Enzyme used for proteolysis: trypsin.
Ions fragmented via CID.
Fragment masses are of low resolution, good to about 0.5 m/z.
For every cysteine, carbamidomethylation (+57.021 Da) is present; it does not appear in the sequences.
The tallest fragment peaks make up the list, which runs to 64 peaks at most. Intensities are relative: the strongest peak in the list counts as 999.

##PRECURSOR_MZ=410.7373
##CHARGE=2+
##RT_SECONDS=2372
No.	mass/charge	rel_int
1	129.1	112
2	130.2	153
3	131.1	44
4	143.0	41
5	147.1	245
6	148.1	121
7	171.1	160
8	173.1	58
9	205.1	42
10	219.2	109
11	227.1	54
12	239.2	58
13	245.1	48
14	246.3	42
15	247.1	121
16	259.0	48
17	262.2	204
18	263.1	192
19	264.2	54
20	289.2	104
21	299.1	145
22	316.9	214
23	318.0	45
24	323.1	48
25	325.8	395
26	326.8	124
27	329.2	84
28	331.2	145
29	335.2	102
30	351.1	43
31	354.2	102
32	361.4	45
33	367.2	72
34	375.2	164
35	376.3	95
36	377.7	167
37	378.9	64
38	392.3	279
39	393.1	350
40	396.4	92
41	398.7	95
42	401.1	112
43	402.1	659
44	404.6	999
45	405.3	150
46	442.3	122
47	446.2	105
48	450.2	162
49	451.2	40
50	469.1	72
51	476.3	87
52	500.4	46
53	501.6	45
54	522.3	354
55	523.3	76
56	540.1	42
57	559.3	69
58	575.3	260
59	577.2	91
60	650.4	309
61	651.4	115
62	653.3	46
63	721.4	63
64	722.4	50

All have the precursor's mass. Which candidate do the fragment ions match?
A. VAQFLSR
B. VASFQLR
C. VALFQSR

Option A.

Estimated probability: 99%
Peak annotations:
a2+ 143.0
b2+ 171.1
y2-NH3+ 245.1
y2+ 262.2
b3+ 299.1
y5++ 325.8
y3+ 375.2
b4+ 446.2
y4+ 522.3
y4+ 13C 523.3
b5+ 559.3
y5+ 650.4
y5+ 13C 651.4
y6+ 721.4